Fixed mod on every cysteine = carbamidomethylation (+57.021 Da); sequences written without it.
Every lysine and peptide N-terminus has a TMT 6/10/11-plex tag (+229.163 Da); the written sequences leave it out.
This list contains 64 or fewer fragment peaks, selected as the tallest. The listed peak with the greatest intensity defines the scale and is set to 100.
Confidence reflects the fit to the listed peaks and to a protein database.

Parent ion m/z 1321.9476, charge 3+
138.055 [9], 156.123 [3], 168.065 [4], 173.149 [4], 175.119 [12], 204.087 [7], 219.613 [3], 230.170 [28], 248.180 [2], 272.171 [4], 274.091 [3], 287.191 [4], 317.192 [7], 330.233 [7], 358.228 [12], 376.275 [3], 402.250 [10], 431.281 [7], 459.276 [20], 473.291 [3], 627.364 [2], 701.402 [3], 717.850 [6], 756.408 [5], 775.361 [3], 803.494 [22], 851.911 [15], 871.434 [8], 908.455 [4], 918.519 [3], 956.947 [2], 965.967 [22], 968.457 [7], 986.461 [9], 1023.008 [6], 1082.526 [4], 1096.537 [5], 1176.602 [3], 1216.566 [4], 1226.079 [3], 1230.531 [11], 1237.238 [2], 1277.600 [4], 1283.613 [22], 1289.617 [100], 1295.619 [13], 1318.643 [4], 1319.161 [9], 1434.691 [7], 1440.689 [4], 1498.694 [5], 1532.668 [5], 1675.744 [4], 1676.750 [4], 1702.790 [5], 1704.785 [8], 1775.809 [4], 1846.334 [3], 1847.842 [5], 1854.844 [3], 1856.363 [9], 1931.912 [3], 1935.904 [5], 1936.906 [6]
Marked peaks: 230.170: intact tag, 803.494: y5, 965.967: b14^2, 459.276: b3, 851.911: b12^2, 175.119: y1, 358.228: b2, 1230.531: b10, 402.250: y5^2, 986.461: b8, 871.434: b7, 968.457: b8-H2O, 431.281: a3, 317.192: y3, 1434.691: y10, 330.233: a2, 1936.906: y15-H3PO4 M+1, 717.850: y10^2, 756.408: b6, 1935.904: y15-H3PO4, 287.191: b1, 1216.566: b19-H3PO4^2, 1440.689: y21-H3PO4^2, 908.455: b13^2, 918.519: y6, 473.291: internal DK, 1176.602: y8, 775.361: y11^2, 701.402: internal DKDI, 627.364: b5
Ranking:
1) GATPAEDDEDKDIDLFGS[Phospho]DEEEEDKEAAR [confident, 99%]
PTMs: phosphorylation on S18 | Formula: C154[13C]12H259N37[15N]3O69P | Theoretical neutral mass: 3962.8039 Da | Mass error: +4.3 ppm | Share of listed intensity explained: 49% | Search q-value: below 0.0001 | Protein match: Elongation factor 1-delta (Eef1d, P57776) | Protein's organism: Mus musculus

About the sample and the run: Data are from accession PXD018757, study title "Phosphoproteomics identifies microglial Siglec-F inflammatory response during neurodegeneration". The sample analysed here came from Mus musculus. Recorded for this sample: method: TMT labelled, phosphopeptide enrichment, LC-MS/MS. The proteins were cleaved with trypsin. The fragmentation method was HCD.